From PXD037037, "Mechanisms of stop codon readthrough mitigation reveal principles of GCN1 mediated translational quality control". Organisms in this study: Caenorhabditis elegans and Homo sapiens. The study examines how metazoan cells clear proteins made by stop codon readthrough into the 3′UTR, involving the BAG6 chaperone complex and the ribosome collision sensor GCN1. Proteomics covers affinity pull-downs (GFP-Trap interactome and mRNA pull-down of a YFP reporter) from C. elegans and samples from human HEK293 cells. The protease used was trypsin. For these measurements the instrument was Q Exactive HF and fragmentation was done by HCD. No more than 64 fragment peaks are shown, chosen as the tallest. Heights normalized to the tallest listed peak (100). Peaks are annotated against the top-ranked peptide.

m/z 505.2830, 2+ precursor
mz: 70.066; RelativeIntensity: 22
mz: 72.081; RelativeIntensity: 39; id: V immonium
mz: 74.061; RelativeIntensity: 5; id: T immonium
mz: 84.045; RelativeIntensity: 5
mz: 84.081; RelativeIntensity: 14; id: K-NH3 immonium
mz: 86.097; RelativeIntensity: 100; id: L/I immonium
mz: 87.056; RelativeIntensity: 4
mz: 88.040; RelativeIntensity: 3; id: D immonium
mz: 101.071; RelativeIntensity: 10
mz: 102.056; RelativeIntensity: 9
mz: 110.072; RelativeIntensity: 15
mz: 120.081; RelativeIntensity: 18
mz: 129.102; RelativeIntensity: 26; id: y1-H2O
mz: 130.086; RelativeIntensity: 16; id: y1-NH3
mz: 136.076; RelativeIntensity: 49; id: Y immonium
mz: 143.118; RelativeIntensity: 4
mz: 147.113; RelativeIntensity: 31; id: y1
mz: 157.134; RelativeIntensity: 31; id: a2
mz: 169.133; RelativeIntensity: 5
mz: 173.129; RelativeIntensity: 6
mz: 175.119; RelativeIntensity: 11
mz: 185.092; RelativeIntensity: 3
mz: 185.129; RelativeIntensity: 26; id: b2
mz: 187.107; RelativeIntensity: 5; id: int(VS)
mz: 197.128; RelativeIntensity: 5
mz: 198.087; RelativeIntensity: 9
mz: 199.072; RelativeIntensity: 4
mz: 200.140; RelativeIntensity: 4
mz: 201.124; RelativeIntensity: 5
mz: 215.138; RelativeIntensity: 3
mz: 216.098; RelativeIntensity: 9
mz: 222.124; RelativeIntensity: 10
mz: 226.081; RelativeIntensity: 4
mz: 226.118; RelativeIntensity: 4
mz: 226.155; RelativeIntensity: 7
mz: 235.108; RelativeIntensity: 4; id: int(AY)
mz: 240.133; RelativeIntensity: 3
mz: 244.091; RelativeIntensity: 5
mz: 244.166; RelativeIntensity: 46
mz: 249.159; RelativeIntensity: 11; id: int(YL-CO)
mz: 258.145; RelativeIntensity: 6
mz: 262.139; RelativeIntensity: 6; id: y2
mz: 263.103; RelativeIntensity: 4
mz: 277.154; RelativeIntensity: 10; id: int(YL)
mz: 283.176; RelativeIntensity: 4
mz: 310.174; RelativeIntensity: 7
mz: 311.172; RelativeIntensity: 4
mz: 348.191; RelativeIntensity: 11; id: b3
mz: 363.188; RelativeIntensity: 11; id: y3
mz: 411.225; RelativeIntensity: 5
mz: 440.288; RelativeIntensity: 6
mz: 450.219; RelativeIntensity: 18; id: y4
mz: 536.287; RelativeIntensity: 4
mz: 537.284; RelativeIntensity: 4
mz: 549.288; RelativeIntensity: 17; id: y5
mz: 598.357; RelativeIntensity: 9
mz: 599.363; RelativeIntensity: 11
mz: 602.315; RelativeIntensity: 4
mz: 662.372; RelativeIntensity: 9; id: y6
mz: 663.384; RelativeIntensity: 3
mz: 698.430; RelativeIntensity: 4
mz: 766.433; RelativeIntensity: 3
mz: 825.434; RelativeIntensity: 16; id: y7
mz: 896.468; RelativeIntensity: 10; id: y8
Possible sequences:
1) IAYLVSTDK, 99%
Modified residues: none
Elemental formula: C46H76N10O15
Theoretical neutral mass: 1008.5492 Da
Precursor error: +2.3 ppm
Matched intensity: 60%
Bond coverage: 8 of 8
Protein: Nucleoporin p58/p45 (npp-4, Q9XWK3)
Measured neutral mass: 1008.551 Da